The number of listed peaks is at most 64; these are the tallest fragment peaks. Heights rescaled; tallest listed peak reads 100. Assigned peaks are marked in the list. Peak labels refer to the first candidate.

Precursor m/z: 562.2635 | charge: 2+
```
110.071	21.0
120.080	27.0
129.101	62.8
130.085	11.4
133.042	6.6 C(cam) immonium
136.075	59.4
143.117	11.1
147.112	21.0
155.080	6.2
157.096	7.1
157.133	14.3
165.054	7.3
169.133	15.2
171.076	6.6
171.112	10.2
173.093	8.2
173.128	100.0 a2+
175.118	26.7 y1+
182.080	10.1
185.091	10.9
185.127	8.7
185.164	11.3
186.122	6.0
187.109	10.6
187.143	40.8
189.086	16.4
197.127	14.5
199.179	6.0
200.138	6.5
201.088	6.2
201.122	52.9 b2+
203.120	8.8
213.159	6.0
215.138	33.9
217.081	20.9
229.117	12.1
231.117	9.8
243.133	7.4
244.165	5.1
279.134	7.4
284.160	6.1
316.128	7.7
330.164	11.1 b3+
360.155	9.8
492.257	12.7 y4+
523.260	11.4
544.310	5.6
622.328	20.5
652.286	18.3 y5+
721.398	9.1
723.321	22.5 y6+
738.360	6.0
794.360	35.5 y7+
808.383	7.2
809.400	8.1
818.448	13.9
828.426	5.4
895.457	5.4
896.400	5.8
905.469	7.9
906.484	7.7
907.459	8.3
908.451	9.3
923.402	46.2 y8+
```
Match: SLEAAC[Carbamidomethyl]SMVR, probability 0.99
PTMs: carbamidomethylation on C6
Elemental formula: C44H78N14O16S2
Calculated mass: 1122.5162 Da
Precursor error: -3.3 ppm
Intensity explained: 32%
Bond coverage: 6 of 9
Cleavage: one end was not made by the enzyme

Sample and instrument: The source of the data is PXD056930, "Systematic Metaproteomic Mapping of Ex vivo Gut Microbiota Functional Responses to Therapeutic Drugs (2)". Sample details: organism: human gut metagenome; material: feces (ex vivo cultured gut microbiota). Enzyme: trypsin. Spectra were acquired by HCD fragmentation; the instrument was Orbitrap Exploris 480.